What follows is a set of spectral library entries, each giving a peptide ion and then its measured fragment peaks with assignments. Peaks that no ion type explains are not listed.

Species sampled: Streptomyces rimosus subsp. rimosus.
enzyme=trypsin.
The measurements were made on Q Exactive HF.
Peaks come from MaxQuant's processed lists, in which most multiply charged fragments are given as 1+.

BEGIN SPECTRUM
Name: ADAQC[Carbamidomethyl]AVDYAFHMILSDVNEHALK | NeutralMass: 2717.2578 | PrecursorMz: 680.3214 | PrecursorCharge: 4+
mass,Rel. Int.,Annotation
187.072,68.6,b2
200.103,35.9,int(AQ)
204.081,49.3,int(C[Carbamidomethyl]A-28)
232.075,43.1,int(C[Carbamidomethyl]A)
258.108,30.4,b3
285.137,26.8,int(FH)
331.145,20.2,int(C[Carbamidomethyl]AV)
468.296,28.7,y4
711.378,81.7,y6
810.448,41.9,y7
925.474,27.1,y8
1012.509,100.0,y9
1125.593,53.4,y10
1238.677,59.2,y11
1369.717,50.9,y12
1506.776,79.1,y13
1887.948,38.2,y16
2002.969,94.6,y17
2102.042,40.0,y18
2173.076,26.1,y19
END SPECTRUM
P(correct): 99%

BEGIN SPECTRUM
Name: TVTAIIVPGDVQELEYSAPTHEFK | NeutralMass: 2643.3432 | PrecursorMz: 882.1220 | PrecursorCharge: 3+
mass,Rel. Int.,Annotation
201.124,20.1,b2
270.109,11.9,int(PGD)
284.161,13.7,b3-18
286.177,12.2,int(TAI)
302.172,10.4,b3
355.200,25.4,b4-18
369.176,7.4,int(VPGD)
373.210,14.4,b4
399.263,6.4,int(TAII)
486.298,8.1,b5
497.234,6.6,int(PGDVQ)
626.279,7.4,int(PGDVQE)
758.386,25.5,y6
829.421,11.3,y7
916.457,15.1,y8
1079.520,20.5,y9
1208.565,26.3,y10
1321.647,16.3,y11
1450.691,13.6,y12
1578.752,9.9,y13
1946.919,100.0,y17
2045.985,24.9,y18
END SPECTRUM
P(correct): 99%